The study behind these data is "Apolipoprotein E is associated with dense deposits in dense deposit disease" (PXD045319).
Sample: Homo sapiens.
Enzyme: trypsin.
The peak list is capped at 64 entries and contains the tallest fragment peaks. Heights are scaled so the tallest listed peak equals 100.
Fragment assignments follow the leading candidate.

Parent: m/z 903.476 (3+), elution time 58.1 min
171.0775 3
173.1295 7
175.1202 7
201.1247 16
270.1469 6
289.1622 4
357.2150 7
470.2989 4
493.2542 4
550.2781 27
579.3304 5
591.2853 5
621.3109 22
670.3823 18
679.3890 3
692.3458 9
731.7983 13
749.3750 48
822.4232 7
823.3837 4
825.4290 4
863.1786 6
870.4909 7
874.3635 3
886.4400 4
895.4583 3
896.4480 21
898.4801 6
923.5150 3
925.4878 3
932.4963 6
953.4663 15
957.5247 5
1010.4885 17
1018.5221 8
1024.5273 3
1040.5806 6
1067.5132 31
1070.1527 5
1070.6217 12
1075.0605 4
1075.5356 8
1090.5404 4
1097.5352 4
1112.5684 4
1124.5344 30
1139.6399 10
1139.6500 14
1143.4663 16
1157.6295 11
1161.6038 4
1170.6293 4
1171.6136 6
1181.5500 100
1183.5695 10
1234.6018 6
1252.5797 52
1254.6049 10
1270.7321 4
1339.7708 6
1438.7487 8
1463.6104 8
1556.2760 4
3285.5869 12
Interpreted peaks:
* 175.1202 = y1 +R
* 289.1622 = y3 +GG
* 493.2542 = y5 +GF
* 550.2781 = y6 +G
* 621.3109 = y7 +A
* 692.3458 = y8 +A
* 749.3750 = y9 +G
* 896.4480 = y10 +F
* 953.4663 = y11 +G
* 1010.4885 = y12 +G
* 1067.5132 = y13 +G
* 1124.5344 = y14 +G
* 1181.5500 = y15 +G
* 591.2853 = y15^2+
* 1252.5797 = y16 +A
* 201.1247 = b2 +SL
* 357.2150 = b4 +VG
* 470.2989 = b5 +L
* 870.4909 = b9
* 957.5247 = b10 +S
* 1070.6217 = b11 +I
* 579.3304 = b12^2+ +S
* 1270.7321 = b13 +I
* 679.3890 = b14^2+ +S
* 1139.6399 = b12-18
* 1339.7708 = b14-18
* 670.3823 = b14-18^2+
* 898.4801 = b21-17^2+
* 173.1295 = a2
Candidate: SLVGLGGTK(cam)SISISVAGGGGGFGAAGGFGGR (70%)